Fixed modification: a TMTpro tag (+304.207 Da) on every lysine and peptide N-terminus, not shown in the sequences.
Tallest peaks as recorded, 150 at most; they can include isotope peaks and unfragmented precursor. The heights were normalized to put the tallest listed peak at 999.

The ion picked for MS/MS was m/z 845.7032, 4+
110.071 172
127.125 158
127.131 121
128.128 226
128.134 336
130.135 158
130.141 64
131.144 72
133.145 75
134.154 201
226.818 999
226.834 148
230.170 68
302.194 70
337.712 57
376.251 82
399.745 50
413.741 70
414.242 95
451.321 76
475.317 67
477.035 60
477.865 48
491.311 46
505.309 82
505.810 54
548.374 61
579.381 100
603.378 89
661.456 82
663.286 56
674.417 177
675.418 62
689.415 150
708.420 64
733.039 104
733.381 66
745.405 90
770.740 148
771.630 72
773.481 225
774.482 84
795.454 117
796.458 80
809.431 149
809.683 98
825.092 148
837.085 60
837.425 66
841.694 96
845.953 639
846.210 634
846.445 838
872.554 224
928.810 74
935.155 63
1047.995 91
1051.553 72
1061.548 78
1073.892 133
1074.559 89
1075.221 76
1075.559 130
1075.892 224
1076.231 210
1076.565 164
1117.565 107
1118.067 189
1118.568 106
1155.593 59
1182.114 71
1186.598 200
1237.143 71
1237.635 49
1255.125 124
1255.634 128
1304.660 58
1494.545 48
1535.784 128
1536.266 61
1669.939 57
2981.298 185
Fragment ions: 110.07 (imm. H), 127.13 (tag reporter), 127.13 (tag reporter), 128.13 (tag reporter), 128.13 (tag reporter), 130.14 (tag reporter), 130.14 (tag reporter), 131.14 (tag reporter), 133.15 (tag reporter), 134.15 (tag reporter), 376.25 (b1), 475.32 (b2), 505.31 (b7++), 505.81 (b7++ 13C), 579.38 (y2), 603.38 (b3), 674.42 (b4), 675.42 (b4 13C), 708.42 (y3), 773.48 (b5), 774.48 (b5 13C), 795.45 (y4), 796.46 (y4 13C), 872.55 (b6), 1117.57 (y16++), 1118.07 (y16++ 13C), 1118.57 (y16++ 13C2)
Interpretation: AVQAVVHHNETADRAYELYLSEKQ
Confidence in the match: 90%
Runners-up: none found
Mass error: +0.6 ppm
Bonds covered: 11 of 23
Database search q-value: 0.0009
Order not shown by the fragments: N9-L20, K23-Q24

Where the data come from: Digestion was done with trypsin. These spectra were measured on Orbitrap Fusion Lumos.